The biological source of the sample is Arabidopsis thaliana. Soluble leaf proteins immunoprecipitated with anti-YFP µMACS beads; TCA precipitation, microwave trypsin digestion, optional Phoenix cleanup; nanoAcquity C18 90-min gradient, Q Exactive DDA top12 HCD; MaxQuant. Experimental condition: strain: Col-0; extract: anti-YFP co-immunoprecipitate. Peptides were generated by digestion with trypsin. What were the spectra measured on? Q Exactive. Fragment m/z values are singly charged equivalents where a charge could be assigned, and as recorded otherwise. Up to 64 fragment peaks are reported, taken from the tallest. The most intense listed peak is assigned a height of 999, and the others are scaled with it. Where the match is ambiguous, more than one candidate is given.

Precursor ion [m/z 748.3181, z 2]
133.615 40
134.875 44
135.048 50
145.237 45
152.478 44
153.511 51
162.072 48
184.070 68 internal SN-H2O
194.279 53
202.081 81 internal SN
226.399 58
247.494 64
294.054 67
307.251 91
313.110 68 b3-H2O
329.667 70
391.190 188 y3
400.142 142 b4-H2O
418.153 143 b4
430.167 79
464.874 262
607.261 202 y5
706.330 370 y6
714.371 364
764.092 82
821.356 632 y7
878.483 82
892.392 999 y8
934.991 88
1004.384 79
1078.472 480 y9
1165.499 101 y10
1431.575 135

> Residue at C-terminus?
Residue: arginine (R).

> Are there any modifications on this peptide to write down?
Yes. To report: acetylation on the N-terminus.

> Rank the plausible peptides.
(+42.01)-SSNSWADVSESER [99%]